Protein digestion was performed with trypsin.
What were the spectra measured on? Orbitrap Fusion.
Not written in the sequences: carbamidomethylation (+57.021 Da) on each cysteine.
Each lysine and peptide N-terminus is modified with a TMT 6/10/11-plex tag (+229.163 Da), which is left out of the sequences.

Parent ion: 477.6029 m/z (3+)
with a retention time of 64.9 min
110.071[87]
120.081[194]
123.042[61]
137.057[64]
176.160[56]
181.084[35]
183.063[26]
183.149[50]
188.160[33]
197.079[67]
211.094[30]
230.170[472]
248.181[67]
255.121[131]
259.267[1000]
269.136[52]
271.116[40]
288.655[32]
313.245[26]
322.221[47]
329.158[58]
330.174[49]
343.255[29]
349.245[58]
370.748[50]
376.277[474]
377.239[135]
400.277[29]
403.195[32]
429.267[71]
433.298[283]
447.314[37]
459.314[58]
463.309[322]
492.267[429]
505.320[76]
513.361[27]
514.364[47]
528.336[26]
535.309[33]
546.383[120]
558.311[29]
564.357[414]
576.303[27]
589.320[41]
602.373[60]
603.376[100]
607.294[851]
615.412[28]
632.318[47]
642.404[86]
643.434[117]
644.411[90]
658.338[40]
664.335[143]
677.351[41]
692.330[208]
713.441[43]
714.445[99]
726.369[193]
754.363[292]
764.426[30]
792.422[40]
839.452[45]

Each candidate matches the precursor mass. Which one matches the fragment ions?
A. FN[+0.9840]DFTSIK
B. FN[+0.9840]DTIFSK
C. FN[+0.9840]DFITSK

FN[+0.9840]DFITSK, choice C.

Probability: 99%
Peak assignments: F immonium = 120.081 | cleaved tag = 230.170 | a1 = 349.245 | y1 = 376.277 | b1 = 377.239 | y2 = 463.309 | b2 = 492.267 | y3 = 564.357 | b3 = 607.294 | a4 = 726.369 | b4 = 754.363